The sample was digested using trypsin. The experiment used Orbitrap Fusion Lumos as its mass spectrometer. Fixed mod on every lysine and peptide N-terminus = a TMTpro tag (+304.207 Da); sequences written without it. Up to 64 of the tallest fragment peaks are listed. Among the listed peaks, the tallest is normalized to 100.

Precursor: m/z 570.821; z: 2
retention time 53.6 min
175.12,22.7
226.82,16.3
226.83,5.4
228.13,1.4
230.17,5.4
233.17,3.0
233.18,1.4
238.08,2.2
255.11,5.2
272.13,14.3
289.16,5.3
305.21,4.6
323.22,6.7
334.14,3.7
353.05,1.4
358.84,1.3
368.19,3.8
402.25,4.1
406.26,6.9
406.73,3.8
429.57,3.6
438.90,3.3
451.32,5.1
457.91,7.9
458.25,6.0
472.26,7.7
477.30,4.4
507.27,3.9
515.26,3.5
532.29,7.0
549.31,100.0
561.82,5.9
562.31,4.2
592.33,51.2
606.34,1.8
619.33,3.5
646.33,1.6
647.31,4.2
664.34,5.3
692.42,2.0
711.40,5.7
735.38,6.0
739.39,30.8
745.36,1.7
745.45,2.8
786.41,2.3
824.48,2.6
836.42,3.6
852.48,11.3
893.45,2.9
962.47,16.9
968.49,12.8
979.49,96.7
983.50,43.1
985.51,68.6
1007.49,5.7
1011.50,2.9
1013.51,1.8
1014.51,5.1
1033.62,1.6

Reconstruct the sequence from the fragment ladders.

The 2+ precursor ion, m/z 570.821, has neutral mass 1139.627 Da.

y-ion series, C-terminus onward, starting at 19.018 (water plus a proton):
y1 175.12: +156.10 = R
y2 289.16: +114.04 = N
y3 402.25: +113.09 = L/I
y4 549.31: +147.06 = F
y5 664.34: +115.03 = D
y6 735.38: +71.04 = A
Beyond the last y ion, up to the whole peptide (MH+): 405.25 = T with the terminal +304.21

Stepping through the b ions from the N-terminus, beginning from a proton (1.007):
b1 406.26: +405.25 = T with the terminal +304.21
b2 477.30: +71.04 = A
b3 592.33: +115.03 = D
b4 739.39: +147.06 = F
b5 852.48: +113.09 = L/I
Going from the last b ion to the whole peptide (MH+ minus water): 270.14 = possibly N + R

Matched to TADFLNR, 1139.626 Da calc. The ladders do not distinguish L from I.

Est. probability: 0.99
Assigned peaks:
y1: 175.12
int LN: 228.13
y2-17: 272.13
y2: 289.16
intact tag: 305.21
int ADF: 334.14
y6^2: 368.19
y3: 402.25
b1: 406.26
b2: 477.30
y4-17: 532.29
y4: 549.31
precursor-18^2: 561.82
precursor-17^2: 562.31
b3: 592.33
y5-18: 646.33
y5-17: 647.31
y5: 664.34
a4: 711.40
y6: 735.38
b4: 739.39
a5: 824.48
b5: 852.48